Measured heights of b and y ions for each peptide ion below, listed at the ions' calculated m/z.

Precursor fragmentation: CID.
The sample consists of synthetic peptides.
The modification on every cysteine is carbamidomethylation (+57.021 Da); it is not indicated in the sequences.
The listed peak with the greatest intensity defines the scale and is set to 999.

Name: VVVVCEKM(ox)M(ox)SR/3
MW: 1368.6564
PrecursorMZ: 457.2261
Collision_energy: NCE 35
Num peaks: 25
175.119 6 y1
199.144 152 b2
205.097 1 y3++
262.151 3 y2
278.615 1 y4++
298.213 21 b3
342.662 2 y5++
397.281 6 b4
407.183 4 y6++
407.728 6 b7++
409.186 4 y3
481.246 2 b8++
536.733 100 y8++
554.764 35 b9++
556.222 6 y4
557.312 4 b5
586.267 999 y9++
598.280 3 b10++
635.801 64 y10++
684.317 1 y5
686.354 2 b6
813.359 1 y6
814.449 1 b7
961.485 1 b8
973.390 1 y7

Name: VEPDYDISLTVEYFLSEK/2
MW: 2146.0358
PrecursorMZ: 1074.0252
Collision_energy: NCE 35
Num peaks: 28
363.187 21 y3
476.271 16 y4
558.285 17 y9++
604.261 49 b5
623.340 10 y5
719.288 10 b6
772.398 13 y13++
786.403 24 y6
832.372 51 b7
911.443 14 y15++
915.446 82 y7
919.404 45 b8
959.970 999 y16++
1014.514 114 y8
1024.491 25 y17++
1032.488 99 b9
1115.562 202 y9
1133.536 32 b10
1228.646 121 y10
1232.604 21 b11
1315.678 239 y11
1361.647 25 b12
1428.762 92 y12
1524.710 2 b13
1543.789 74 y13
1671.779 26 b14
1706.852 23 y14
1784.863 23 b15

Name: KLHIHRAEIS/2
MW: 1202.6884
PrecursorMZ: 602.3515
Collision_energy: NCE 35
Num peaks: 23
219.134 81 y2
242.186 22 b2
288.161 20 y5++
315.198 25 b5++
348.177 8 y3
379.245 9 b3
393.248 17 b6++
413.233 24 y7++
419.214 7 y4
481.762 30 y8++
492.329 55 b4
493.288 255 b8++
538.304 396 y9++
549.830 999 b9++
629.388 21 b5
712.374 23 y6
785.489 31 b6
825.458 10 y7
856.526 23 b7
962.517 39 y8
985.569 428 b8
1075.601 26 y9
1098.653 38 b9

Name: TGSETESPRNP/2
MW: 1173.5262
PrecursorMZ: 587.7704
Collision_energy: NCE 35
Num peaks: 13
375.151 119 b4
386.215 31 y3
473.217 107 b9++
476.199 155 b5
483.267 948 y4
530.239 349 b10++
570.299 999 y5
605.241 221 b6
692.273 161 b7
699.342 472 y6
800.390 199 y7
929.432 36 y8
1059.470 273 b10